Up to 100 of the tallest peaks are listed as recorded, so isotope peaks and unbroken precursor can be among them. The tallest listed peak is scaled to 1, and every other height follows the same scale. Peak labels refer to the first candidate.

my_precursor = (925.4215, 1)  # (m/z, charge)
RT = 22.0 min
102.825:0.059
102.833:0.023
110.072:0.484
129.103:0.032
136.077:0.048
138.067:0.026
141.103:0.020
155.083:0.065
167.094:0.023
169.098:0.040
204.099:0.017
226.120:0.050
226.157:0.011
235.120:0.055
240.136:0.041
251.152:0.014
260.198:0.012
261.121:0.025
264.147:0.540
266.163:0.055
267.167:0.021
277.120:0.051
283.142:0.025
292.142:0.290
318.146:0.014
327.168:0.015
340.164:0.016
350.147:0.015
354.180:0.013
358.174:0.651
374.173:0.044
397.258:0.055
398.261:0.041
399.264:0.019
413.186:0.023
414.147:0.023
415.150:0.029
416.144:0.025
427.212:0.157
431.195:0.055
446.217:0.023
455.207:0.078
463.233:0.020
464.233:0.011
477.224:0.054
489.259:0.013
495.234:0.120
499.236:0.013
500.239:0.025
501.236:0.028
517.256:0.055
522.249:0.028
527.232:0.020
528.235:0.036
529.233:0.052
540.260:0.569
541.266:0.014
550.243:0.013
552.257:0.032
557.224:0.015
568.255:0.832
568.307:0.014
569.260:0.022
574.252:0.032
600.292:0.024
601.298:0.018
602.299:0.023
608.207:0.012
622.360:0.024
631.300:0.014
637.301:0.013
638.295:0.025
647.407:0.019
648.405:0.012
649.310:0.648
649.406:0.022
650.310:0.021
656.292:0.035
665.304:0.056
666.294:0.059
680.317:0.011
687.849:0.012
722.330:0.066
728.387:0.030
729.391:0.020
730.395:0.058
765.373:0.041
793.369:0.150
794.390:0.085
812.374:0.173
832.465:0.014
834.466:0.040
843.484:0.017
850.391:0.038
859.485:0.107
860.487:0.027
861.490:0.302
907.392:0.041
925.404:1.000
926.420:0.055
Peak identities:
- 204.099: y3
- 261.121: y4
- 358.174: y5
- 495.234: y6
- 552.257: y7
- 649.310: y8
- 812.374: y9
- 277.120: b2
- 374.173: b3
- 431.195: b4
- 568.255: b5
- 665.304: b6
- 722.330: b7
- 793.369: b8
- 850.391: b9
- 550.243: b5-H2O
- 540.260: a5
- 765.373: a8
- 155.083: int PG
- 226.120: int PGA
- 235.120: int HP
- 283.142: int PGAG
- 292.142: int PGH
- 318.146: int YPG
- 446.217: int PGHPG
- 455.207: int YPGH
- 517.256: int PGHPGA
- 110.072: immonium H
- 136.077: immonium Y
- 541.266: a5 isotope
- 569.260: b5 isotope
- 650.310: y8 isotope
Top hit: [Acetyl]-AYPGHPGAGG (near certain)
Modified residues: acetylation on the N-terminus; Elemental formula: C41H56N12O13; Monoisotopic mass: 924.4090 Da; Mass error: +5.7 ppm; Explained intensity: 56%; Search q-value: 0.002; Residues whose order the peaks leave open: none

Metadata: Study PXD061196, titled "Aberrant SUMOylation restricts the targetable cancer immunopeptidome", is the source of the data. Taxon: Homo sapiens. Sample details: strain: Karpas-1106P; material: cells (cell line); health: primary mediastinal large B-cell lymphoma; extract: HLA class-I bound peptides (W6/32 immunopurification). Protease treatment was omitted before the peptides were measured. Setup: Q Exactive, HCD.